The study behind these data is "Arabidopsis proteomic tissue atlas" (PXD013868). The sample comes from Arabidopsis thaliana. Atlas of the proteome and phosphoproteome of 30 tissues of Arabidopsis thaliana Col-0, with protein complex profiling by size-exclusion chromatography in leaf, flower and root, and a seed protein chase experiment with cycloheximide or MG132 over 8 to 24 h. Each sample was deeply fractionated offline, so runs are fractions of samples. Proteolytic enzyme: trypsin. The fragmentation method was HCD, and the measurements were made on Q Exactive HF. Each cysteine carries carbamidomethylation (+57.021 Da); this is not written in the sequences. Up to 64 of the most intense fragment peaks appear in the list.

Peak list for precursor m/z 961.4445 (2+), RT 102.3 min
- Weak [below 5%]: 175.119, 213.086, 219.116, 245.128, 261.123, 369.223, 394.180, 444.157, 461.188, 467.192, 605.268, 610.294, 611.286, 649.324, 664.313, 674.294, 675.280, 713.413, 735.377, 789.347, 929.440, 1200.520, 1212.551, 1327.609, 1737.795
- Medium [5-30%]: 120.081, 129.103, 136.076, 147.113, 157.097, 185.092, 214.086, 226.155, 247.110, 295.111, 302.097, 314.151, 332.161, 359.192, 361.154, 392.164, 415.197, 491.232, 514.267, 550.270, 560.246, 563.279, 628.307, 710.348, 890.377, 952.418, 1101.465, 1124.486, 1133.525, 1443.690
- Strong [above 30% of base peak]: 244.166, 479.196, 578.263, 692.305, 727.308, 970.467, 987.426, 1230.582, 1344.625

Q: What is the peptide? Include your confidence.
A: SPFM[Oxidation]VNPYPYFGFDPK (0.99)

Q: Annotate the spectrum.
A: imm F (120.08), y1-H2O+ (129.10), imm Y (136.08), y1+ (147.11), a2+ (157.10), b2+ (185.09), internal DP (213.09), internal M[Oxidation]V-CO (219.12), y2-H2O+ (226.16), y2+ (244.17), internal PF (245.13), internal M[Oxidation]V (247.11), internal PY (261.12), internal FM[Oxidation] (295.11), b3-H2O+ (314.15), b3+ (332.16), y3+ (359.19), internal M[Oxidation]VN (361.15), internal PFM[Oxidation] (392.16), internal FM[Oxidation]V (394.18), b4-CH4SO+ (415.20), b4-H2O+ (461.19), internal FGFD (467.19), b4+ (479.20), internal PFM[Oxidation]V (491.23), b5-CH4SO+ (514.27), a5+ (550.27), b5-H2O+ (560.25), y5+ (563.28), b5+ (578.26), b6-CH4SO+ (628.31), a6+ (664.31), b6-H2O+ (674.29), b6-NH3+ (675.28), b6+ (692.31), y6+ (710.35), internal PYFGFD (727.31), parent-CH4SO++ (929.44), b8+ (952.42), y8+ (970.47), y9+ (1133.53), b10+ (1212.55), y10+ (1230.58), y11-NH3+ (1327.61), y11+ (1344.63), y12+ (1443.69), y14+ (1737.80)

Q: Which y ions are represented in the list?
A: y1, y2, y3, y5, y6, y8, y9, y10, y11, y12 and y14.

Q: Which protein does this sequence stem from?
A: glucan endo-1,3-beta-D-glucosidase (AXX17_At3g50020, A0A178VAF7), residues 198 to 213; number of other genes with the same peptide: 3.

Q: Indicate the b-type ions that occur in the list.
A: b2, b3, b4, b5, b6, b8 and b10.